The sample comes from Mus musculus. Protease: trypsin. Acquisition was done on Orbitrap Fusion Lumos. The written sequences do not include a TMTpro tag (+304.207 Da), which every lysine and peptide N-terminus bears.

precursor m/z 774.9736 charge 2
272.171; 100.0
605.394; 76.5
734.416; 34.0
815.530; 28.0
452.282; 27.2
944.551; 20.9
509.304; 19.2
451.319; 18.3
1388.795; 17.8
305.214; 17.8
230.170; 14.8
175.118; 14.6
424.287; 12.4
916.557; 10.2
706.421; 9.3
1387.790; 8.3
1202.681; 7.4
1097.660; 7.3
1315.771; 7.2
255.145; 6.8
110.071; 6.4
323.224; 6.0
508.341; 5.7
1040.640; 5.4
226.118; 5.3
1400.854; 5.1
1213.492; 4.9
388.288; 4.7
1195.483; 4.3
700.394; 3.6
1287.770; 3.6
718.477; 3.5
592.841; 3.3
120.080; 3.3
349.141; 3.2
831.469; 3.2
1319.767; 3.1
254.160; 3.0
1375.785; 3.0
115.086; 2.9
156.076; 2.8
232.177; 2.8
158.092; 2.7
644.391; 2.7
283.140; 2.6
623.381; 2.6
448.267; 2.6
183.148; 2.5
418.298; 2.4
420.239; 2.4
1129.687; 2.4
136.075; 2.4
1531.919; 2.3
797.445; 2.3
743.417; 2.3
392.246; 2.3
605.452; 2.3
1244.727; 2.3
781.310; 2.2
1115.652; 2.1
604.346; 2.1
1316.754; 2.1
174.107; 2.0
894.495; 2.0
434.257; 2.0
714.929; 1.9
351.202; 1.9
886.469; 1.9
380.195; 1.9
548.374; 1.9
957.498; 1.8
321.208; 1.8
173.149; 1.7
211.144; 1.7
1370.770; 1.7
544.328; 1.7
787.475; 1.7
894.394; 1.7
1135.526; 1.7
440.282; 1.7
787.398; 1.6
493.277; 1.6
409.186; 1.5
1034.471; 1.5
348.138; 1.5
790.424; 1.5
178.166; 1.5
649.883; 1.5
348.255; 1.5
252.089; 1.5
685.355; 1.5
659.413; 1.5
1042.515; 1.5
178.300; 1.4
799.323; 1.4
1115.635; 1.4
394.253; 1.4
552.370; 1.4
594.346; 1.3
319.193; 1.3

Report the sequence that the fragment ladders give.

Precursor (2+) at m/z 774.9736: neutral mass 1547.933 Da.

Reading from the C-terminal end, the y series starts at water plus a proton (19.018):
y1 451.319: +432.301 = K(+304.21)
y2 508.341: +57.022 = G
y3 605.394: +97.053 = P
y4 718.477: +113.083 = L/I
y5 815.530: +97.053 = P
y7 1040.640: +225.110 = a mass that would fit P + Q
y8 1097.660: +57.020 = G
Difference between MH+ and the last y ion: 451.28 = F with the terminal +304.21

The b ions, taken from the N-terminus, build up from a proton (1.007):
b1 452.282: +451.275 = F with the terminal +304.21
b2 509.304: +57.022 = G
b4 734.416: +225.112 = a mass that would fit P + Q
b5 831.469: +97.053 = P
b6 944.551: +113.082 = L/I
What remains between the final b ion and the whole peptide (MH+, less water)? 586.38 = an unresolved gap

Reading, N- to C-terminus: FG[gap 225.112]PLPGK (unresolved stretches are given as masses). Mass does not tell L from I, so L stands for either.

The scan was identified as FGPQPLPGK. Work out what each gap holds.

- PQ: calculated 225.111, observed 225.112
Calculated mass 1547.932 Da; observed 1547.933 Da.

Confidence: 0.99
Assigned peaks:
* 120.080 = Imm-F
* 183.148 = int. PL-CO
* 211.144 = int. PL
* 226.118 = int. PQ
* 283.140 = int. GPQ
* 305.214 = cleaved tag
* 380.195 = int. GPQP
* 424.287 = a1+
* 451.319 = y1+
* 452.282 = b1+
* 508.341 = y2+
* 509.304 = b2+
* 605.394 = y3+
* 706.421 = a4+
* 718.477 = y4+
* 734.416 = b4+
* 815.530 = y5+
* 831.469 = b5+
* 916.557 = a6+
* 944.551 = b6+
* 1040.640 = y7+
* 1097.660 = y8+